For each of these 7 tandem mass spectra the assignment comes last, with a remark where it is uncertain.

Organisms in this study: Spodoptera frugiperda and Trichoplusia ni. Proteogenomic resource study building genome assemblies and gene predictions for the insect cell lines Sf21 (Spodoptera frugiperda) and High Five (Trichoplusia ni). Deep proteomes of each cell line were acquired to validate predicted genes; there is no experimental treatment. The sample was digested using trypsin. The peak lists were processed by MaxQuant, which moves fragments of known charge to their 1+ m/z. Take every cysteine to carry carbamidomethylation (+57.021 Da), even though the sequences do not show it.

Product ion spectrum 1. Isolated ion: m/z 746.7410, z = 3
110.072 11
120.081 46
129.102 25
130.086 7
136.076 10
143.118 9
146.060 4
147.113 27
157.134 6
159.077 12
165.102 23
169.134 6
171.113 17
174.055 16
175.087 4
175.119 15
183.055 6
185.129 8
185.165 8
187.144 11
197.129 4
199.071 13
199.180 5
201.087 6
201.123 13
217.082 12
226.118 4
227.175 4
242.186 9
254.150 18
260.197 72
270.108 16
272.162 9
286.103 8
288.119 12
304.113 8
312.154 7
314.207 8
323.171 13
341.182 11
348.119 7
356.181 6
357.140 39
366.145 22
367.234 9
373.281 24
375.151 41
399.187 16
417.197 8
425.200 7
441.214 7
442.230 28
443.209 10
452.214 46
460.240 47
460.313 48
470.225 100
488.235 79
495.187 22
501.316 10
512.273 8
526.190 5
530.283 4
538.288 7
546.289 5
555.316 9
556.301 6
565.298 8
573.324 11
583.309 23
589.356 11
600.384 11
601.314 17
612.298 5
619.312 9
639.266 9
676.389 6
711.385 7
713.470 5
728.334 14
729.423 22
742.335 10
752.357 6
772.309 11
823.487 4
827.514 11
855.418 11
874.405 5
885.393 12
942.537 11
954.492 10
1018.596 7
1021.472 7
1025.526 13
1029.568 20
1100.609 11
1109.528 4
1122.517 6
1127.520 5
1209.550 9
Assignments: [(175.119, "y1"), (226.118, "b2-H2O"), (323.171, "b3-H2O"), (341.182, "b3"), (501.316, "y4"), (600.384, "y5"), (713.470, "y6"), (742.335, "b7"), (827.514, "y7"), (855.418, "b8"), (942.537, "y8"), (954.492, "b9"), (1025.526, "b10"), (1029.568, "y9"), (1100.609, "y10")]
Leading candidate: DKPSDQALVAIASN[+0.9840]NIVVINR (confidence 80%) or DKPSDQALVAIASNN[+0.9840]IVVINR (confidence 10%)
Positional isomers that this scan does not fully resolve.

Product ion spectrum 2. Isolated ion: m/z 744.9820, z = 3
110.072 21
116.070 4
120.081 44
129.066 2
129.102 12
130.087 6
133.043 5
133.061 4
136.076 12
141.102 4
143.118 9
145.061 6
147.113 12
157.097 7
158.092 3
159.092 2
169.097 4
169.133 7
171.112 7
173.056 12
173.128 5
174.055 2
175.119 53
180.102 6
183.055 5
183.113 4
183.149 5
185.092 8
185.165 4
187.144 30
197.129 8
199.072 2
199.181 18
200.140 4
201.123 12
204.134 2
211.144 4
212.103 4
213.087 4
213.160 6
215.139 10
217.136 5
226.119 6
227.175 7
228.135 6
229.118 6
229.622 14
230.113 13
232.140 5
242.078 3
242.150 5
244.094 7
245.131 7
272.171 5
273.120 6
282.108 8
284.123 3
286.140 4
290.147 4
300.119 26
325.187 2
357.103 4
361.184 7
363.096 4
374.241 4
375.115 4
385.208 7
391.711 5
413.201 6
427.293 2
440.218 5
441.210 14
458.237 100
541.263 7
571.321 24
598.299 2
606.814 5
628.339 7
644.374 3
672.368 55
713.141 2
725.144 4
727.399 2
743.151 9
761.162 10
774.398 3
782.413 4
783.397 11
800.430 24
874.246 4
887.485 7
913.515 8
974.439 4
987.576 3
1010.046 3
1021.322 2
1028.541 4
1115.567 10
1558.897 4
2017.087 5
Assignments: [(120.081, "immonium F"), (133.043, "immonium C(cam)"), (141.102, "internal PA-CO"), (145.061, "a2"), (157.097, "internal PS-CO"), (158.092, "y1-NH3"), (169.097, "internal PA"), (173.056, "b2"), (175.119, "y1"), (183.149, "internal LP-CO"), (185.092, "internal PS"), (187.144, "internal TL-CO"), (197.129, "internal TL-H2O"), (201.123, "internal DL-CO"), (211.144, "internal LP"), (212.103, "internal QT-H2O"), (215.139, "internal TL"), (217.136, "internal FP-CO"), (229.118, "internal DL"), (229.622, "y4++"), (230.113, "internal QT"), (242.078, "b3-H2O"), (242.150, "internal LQ"), (245.131, "internal FP"), (273.120, "y2-NH3"), (282.108, "internal PSD-H2O"), (284.123, "internal PAD"), (290.147, "y2"), (300.119, "internal PSD"), (357.103, "b4-H2O"), (361.184, "y3"), (363.096, "internal SDC"), (375.115, "b4"), (391.711, "y7-H2O++"), (413.201, "internal PSDL"), (441.210, "y4-NH3"), (458.237, "y4"), (541.263, "internal PSDLQ"), (571.321, "y5"), (598.299, "y11-NH3++"), (606.814, "y11++"), (672.368, "y6"), (743.151, "b7-H2O"), (761.162, "b7"), (782.413, "y7-H2O"), (783.397, "y7-NH3"), (800.430, "y7"), (874.246, "b8"), (913.515, "y8"), (1021.322, "b9"), (1028.541, "y9"), (1115.567, "y10")]
Leading candidate: DGSDCSDLFPSDLQTLPADR with an aluminium ion in place of three protons (+23.958 Da); the site is not settled (confidence 90%)

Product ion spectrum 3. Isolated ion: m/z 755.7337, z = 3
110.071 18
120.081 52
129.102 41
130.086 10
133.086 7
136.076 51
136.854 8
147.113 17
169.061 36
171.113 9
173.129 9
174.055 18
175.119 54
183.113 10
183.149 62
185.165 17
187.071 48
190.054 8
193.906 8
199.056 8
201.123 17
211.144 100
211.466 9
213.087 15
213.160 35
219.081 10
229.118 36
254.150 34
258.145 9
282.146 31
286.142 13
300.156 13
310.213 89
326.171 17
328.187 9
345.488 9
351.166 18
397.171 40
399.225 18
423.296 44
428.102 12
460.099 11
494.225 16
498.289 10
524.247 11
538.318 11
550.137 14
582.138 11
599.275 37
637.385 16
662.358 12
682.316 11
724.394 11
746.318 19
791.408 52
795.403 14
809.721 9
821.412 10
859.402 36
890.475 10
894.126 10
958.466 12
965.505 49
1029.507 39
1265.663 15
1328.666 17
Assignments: [(110.071, "immonium H"), (129.102, "y1-H2O"), (130.086, "y1-NH3"), (147.113, "y1"), (169.061, "b2-H2O"), (187.071, "b2"), (258.145, "y2-H2O"), (282.146, "b3-H2O"), (286.142, "internal GLD"), (300.156, "b3"), (310.213, "internal PLV"), (326.171, "internal LDP"), (328.187, "internal LVD"), (397.171, "b4-H2O"), (399.225, "internal LVDA"), (423.296, "internal PLVL"), (494.225, "b5-H2O"), (524.247, "y4-H2O"), (599.275, "y5"), (682.316, "y6-CH4SO"), (724.394, "b7"), (746.318, "y6"), (795.403, "y7-CH4SO"), (859.402, "y7"), (958.466, "y8"), (965.505, "y9-CH4SO"), (1029.507, "y9"), (1328.666, "y12")]
Leading candidate: EGLDPLVLVDAIAVIM[+15.9949]GHEEK picked at isotope +1 (confidence 99%)

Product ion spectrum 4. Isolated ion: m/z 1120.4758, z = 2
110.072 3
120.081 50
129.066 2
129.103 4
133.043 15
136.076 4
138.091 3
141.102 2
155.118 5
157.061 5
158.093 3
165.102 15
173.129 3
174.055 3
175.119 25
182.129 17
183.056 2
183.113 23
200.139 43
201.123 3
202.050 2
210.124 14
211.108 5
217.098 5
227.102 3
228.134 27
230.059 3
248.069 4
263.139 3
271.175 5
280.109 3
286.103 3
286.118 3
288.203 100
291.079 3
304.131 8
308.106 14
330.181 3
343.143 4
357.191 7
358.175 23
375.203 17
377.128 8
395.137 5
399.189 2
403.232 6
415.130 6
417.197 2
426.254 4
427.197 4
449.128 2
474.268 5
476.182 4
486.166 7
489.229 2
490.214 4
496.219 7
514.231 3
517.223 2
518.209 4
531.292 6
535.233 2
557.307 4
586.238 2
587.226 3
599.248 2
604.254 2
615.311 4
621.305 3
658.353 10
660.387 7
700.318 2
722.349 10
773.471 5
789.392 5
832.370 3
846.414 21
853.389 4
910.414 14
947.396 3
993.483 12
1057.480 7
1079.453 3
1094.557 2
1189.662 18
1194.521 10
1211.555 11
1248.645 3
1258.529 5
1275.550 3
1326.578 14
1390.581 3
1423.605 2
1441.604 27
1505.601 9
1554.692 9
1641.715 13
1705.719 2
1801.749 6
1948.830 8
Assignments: [(120.081, "immonium F"), (133.043, "immonium C(cam)"), (158.093, "y1-NH3"), (173.129, "internal SI-CO"), (175.119, "y1"), (183.113, "internal SI-H2O"), (200.139, "a2"), (201.123, "internal SI"), (210.124, "b2-H2O"), (211.108, "b2-NH3"), (228.134, "b2"), (230.059, "internal CS-H2O"), (248.069, "internal CS"), (271.175, "y2-NH3"), (280.109, "internal FC-CO"), (288.203, "y2"), (308.106, "internal FC"), (357.191, "b3-H2O"), (358.175, "b3-NH3"), (375.203, "b3"), (377.128, "internal FCS-H2O"), (395.137, "internal FCS"), (403.232, "y3"), (449.128, "internal DDW[+31.9898]"), (474.268, "y4"), (476.182, "internal CSID"), (517.223, "b4-H2O"), (518.209, "b4-NH3"), (535.233, "b4"), (557.307, "y5-CH4SO"), (604.254, "b5-H2O"), (621.305, "y5"), (658.353, "y6-CH4SO"), (722.349, "y6"), (789.392, "y7-CH4SO"), (832.370, "b7-H2O"), (846.414, "y8-CH4SO"), (853.389, "y7"), (910.414, "y8"), (947.396, "b8-H2O"), (993.483, "y9-CH4SO"), (1057.480, "y9"), (1211.555, "y10-CH4SO"), (1258.529, "y10-NH3"), (1275.550, "y10"), (1326.578, "y11-CH4SO"), (1390.581, "y11"), (1441.604, "y12-CH4SO"), (1505.601, "y12"), (1554.692, "y13-CH4SO"), (1641.715, "y14-CH4SO"), (1705.719, "y14"), (1801.749, "y15-CH4SO"), (1948.830, "y16-CH4SO")]
Leading candidate: QVFCSIDDW[+31.9898]FGMTM[+15.9949]ADIR (confidence 90%)

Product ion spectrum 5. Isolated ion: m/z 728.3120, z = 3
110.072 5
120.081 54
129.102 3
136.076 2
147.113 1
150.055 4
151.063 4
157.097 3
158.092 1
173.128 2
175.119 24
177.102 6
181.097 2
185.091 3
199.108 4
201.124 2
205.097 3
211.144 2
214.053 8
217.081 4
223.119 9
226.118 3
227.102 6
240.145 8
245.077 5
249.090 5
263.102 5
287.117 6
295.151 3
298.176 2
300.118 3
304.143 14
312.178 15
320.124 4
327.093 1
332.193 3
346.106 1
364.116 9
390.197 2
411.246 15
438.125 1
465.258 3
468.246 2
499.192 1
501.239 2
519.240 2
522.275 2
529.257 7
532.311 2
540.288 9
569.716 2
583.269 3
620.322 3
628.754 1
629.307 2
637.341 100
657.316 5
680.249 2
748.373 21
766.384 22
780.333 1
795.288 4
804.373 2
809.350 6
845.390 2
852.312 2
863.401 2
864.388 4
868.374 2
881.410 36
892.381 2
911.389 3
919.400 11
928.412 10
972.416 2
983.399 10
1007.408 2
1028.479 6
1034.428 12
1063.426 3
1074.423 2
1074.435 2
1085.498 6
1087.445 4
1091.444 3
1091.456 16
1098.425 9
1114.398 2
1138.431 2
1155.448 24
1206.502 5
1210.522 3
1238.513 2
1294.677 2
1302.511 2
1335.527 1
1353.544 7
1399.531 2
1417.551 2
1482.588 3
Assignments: [(110.072, "immonium H"), (120.081, "immonium F"), (158.092, "y1-NH3"), (175.119, "y1"), (177.102, "internal GF-CO"), (199.108, "internal EP-CO"), (205.097, "internal GF"), (217.081, "internal DE-CO"), (226.118, "internal PQ"), (227.102, "internal EP"), (240.145, "b2-CH4SO"), (245.077, "internal DE"), (263.102, "internal FD"), (287.117, "b2-NH3"), (295.151, "y2-NH3"), (304.143, "b2"), (312.178, "y2"), (320.124, "internal DGF"), (327.093, "internal N[-17.0265]GGD"), (411.246, "y3"), (465.258, "b4-CH4SO"), (522.275, "y4-H2O"), (529.257, "b4"), (540.288, "y4"), (569.716, "b11-NH3++"), (637.341, "y5"), (657.316, "b5"), (748.373, "y6-H2O"), (766.384, "y6"), (804.373, "b8-CH4SO"), (863.401, "y7-H2O"), (864.388, "y7-NH3"), (868.374, "b8"), (881.410, "y7"), (919.400, "b9-CH4SO"), (983.399, "b9"), (1028.479, "y8"), (1034.428, "b10-CH4SO"), (1085.498, "y9"), (1091.444, "b11-CH4SO"), (1098.425, "b10"), (1138.431, "b11-NH3"), (1155.448, "b11"), (1238.513, "b12-CH4SO"), (1302.511, "b12"), (1353.544, "b13-CH4SO"), (1399.531, "b13-H2O"), (1417.551, "b13"), (1482.588, "b14-CH4SO")]
Leading candidate: M[+15.9949]RPQQN[-17.0265]GGDDGFDEPEVHR (confidence 70%) or something unlisted (confidence 30%)

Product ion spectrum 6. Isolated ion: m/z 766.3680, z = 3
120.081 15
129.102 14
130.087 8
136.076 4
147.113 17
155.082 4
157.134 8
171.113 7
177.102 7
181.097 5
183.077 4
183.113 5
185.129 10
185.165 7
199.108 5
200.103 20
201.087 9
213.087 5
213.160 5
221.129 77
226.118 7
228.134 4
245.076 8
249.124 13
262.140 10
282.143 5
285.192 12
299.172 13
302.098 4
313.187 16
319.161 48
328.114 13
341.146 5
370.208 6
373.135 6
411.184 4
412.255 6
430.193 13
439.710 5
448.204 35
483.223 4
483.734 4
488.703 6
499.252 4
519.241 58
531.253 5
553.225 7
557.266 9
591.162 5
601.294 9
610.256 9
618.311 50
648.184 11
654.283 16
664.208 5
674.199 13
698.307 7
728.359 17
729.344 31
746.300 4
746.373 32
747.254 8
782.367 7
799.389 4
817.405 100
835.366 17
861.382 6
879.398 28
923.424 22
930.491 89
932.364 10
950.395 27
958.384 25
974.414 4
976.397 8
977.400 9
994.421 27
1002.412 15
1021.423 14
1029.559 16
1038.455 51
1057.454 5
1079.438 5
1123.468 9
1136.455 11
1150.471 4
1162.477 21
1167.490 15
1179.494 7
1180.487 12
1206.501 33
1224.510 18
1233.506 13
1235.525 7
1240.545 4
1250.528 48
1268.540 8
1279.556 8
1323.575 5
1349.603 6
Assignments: nothing assigned
Leading candidate: no reliable match

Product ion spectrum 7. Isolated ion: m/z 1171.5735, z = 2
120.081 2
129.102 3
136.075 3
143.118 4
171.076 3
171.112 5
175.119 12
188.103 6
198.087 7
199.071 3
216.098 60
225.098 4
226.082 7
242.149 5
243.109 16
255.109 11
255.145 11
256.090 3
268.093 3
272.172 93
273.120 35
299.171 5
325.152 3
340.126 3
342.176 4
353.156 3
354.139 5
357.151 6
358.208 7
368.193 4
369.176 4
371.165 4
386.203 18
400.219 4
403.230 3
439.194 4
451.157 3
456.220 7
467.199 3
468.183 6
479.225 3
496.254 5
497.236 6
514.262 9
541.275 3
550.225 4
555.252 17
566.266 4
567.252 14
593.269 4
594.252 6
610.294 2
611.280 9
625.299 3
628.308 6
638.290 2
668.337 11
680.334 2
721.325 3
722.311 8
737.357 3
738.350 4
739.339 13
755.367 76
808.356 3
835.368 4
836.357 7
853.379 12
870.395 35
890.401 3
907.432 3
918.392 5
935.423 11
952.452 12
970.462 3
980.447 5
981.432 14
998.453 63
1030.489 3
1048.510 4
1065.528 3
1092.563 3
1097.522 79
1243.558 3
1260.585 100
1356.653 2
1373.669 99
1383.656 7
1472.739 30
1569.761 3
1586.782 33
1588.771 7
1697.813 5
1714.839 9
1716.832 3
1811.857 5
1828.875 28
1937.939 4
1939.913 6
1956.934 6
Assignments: [(136.075, "immonium Y"), (143.118, "internal GL-CO"), (171.112, "internal GL"), (175.119, "y1"), (188.103, "a2"), (198.087, "b2-H2O"), (199.071, "b2-NH3"), (216.098, "b2"), (242.149, "internal LQ"), (243.109, "internal QN"), (255.109, "b3-H2O"), (255.145, "y2-NH3"), (256.090, "b3-NH3"), (272.172, "y2"), (273.120, "b3"), (299.171, "internal GLQ"), (342.176, "internal QNV"), (357.151, "internal NQN"), (358.208, "a4"), (368.193, "b4-H2O"), (369.176, "b4-NH3"), (371.165, "internal QNQ"), (386.203, "b4"), (400.219, "internal TGLQ"), (456.220, "internal NQNV"), (496.254, "b5-H2O"), (497.236, "b5-NH3"), (514.262, "b5"), (555.252, "y5"), (610.294, "b6-H2O"), (611.280, "b6-NH3"), (628.308, "b6"), (668.337, "y6"), (737.357, "y7-H2O"), (738.350, "b7-H2O"), (739.339, "b7-NH3"), (755.367, "y7"), (853.379, "b8-NH3"), (952.452, "b9-NH3"), (970.462, "y17-NH3++"), (980.447, "y9-H2O"), (981.432, "y9-NH3"), (998.453, "y9"), (1065.528, "b10-NH3"), (1097.522, "y10"), (1243.558, "y11-NH3"), (1260.585, "y11"), (1356.653, "y12-NH3"), (1373.669, "y12"), (1472.739, "b13"), (1569.761, "b14-H2O"), (1586.782, "y14"), (1697.813, "y15-NH3"), (1714.839, "y15"), (1811.857, "y16-NH3"), (1828.875, "y16"), (1939.913, "y17-NH3"), (1956.934, "y17")]
Leading candidate: NTGLQNQNVLYVQDSLD[-18.0106]GEPR (confidence 75%) or NTGLQNQNVLYVQDSLDGE[-18.0106]PR (confidence 10%)
Positional isomers that this scan does not fully resolve.